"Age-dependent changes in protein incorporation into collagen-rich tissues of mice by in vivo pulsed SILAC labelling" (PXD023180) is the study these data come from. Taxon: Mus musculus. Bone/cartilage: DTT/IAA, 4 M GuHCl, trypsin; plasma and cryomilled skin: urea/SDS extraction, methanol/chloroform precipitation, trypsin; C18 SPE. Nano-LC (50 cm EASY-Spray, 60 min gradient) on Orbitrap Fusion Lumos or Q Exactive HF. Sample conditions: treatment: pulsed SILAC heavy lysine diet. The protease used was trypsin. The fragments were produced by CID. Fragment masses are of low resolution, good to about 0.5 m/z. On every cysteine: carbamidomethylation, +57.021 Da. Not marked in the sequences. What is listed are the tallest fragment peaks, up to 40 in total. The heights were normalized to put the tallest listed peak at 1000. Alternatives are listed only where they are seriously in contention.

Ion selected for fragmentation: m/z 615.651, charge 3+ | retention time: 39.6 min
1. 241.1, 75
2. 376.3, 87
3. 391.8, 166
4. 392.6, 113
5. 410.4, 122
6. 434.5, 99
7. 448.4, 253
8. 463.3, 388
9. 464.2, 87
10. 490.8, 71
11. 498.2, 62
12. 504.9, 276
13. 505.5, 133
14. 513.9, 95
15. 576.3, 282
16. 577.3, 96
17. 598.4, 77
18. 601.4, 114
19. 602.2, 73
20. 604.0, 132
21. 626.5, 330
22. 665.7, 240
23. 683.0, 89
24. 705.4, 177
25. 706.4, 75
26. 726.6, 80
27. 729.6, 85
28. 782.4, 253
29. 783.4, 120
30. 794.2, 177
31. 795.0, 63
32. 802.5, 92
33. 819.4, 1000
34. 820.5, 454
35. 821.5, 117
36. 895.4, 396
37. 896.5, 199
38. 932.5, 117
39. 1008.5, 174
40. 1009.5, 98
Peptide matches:
1. EEEQQRLINELSTQK 99%
Modifications: none
Theoretical neutral mass: 1843.9276 Da
Explained intensity: 84%
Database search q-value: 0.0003
Source protein: Myosin-4 (Myh4, Q5SX39)
Position in protein: 1267-1281
Organism: Mus musculus
Residues the ladder does not order: R6-L7, T13-K15
Marked peaks:
| m/z | ion |
|---|---|
| 819.4 | y_7 |
| 820.5 | y_7 M+1 |
| 895.4 | b_7-H2O |
| 463.3 | y_4 |
| 626.5 | b_10-H2O²⁺ |
| 576.3 | y_5 |
| 504.9 | b_8-H2O²⁺ |
| 782.4 | b_6-H2O |
| 448.4 | b_7-H2O²⁺ |
| 665.7 | y_11²⁺ |
| 896.5 | b_7-H2O M+1 |
| 705.4 | y_6 |
| 794.2 | y_13²⁺ |
| 1008.5 | b_8-H2O |
| 410.4 | y_7²⁺ |
| 932.5 | y_8 |
| 601.4 | y_10²⁺ |
| 1009.5 | b_8-H2O M+1 |
| 577.3 | y_5 M+1 |
| 513.9 | b_8²⁺ |
| 802.5 | y_7-NH3 |
| 683.0 | b_11-H2O²⁺ |
| 376.3 | y_3 |
| 464.2 | y_4 M+1 |
| 729.6 | y_12²⁺ |
| 726.6 | b_12-H2O²⁺ |
| 241.1 | b_2-H2O |
| 706.4 | y_6 M+1 |
| 498.2 | b_4-H2O |